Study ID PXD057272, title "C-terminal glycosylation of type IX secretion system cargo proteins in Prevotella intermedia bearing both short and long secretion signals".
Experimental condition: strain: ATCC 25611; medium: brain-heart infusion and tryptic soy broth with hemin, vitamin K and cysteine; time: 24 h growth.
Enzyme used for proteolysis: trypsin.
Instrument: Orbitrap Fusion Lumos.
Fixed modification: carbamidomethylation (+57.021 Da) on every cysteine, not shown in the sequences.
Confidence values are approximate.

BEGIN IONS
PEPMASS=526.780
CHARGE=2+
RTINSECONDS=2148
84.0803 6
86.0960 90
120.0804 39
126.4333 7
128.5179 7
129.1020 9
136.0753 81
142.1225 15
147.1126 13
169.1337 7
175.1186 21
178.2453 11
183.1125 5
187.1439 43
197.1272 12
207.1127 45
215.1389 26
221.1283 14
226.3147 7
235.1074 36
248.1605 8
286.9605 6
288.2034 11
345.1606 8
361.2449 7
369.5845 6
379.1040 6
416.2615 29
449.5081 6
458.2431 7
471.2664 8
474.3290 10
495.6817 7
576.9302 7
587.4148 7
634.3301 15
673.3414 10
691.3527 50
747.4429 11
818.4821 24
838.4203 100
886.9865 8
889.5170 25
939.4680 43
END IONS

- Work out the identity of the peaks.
  - 175.1186: y1 +R
- 288.2034: y2 +L
- 416.2615: y3 +Q
- 634.3301: y4 +W(+31.99)
- 691.3527: y5 +G
- 838.4203: y6 +F
- 939.4680: y7 +T
- 215.1389: b2 +IT
- 197.1272: b2-H2O
- 187.1439: a2
- 86.0960: immonium L/I
- 120.0804: immonium F

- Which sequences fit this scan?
  1) ITFGW(+31.99)QLR, 90%